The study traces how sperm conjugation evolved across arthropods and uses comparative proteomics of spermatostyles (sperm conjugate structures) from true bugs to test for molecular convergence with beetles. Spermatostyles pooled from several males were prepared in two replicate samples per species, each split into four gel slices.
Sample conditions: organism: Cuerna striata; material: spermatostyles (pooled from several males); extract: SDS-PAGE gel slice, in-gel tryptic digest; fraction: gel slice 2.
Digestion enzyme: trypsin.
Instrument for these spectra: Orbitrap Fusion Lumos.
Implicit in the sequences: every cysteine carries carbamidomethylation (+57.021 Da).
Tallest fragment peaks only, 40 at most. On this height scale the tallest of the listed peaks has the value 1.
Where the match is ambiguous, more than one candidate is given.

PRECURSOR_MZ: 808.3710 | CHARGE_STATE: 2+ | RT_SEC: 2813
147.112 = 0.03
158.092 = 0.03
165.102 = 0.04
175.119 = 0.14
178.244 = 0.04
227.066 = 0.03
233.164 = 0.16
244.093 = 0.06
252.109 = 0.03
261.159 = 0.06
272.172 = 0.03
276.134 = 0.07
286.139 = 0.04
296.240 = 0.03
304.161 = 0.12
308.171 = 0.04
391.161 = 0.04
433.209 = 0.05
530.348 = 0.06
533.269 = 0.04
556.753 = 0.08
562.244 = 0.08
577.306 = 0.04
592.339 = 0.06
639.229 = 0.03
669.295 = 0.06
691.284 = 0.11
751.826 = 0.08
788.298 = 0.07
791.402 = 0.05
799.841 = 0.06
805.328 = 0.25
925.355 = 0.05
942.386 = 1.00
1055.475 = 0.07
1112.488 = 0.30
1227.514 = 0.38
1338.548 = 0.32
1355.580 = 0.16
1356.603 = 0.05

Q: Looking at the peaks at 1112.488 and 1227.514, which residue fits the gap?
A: The observed gap, 115.026, agrees with the residue mass of aspartate (D), 115.027.

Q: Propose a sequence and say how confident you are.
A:
#1 IFQDGIHNEEEER (high)

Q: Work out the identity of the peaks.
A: 942.386 y7, 1227.514 y10, 1338.548 y11-NH3, 1112.488 y9, 805.328 y6, 1355.580 y11, 233.164 a2, 175.119 y1, 304.161 y2, 691.284 y5, 562.244 y4, 751.826 y12^2, 556.753 y9^2, 1055.475 y8, 276.134 FQ internal, 788.298 y6-NH3, 244.093 QD internal, 669.295 y11-H2O^2, 261.159 b2, 433.209 y3, 925.355 y7-NH3, 308.171 GIH internal, 391.161 FQD internal, 286.139 DGI internal, 158.092 y1-NH3, 252.109 HN internal

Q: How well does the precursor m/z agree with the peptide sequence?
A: Calculated m/z: 808.3710; error: 0.0 ppm.

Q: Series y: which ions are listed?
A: y1, y2, y3, y4, y5, y6, y7, y8, y9, y10, y11 and y12.

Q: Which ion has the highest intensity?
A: Assignment for m/z 942.386: y7, i.e. the last 7 residues (HNEEEER), charge 1+.

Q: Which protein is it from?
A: Uncharacterized protein (g.6961, A0A1B6GQ76, Cuerna arida), residues 78 to 90.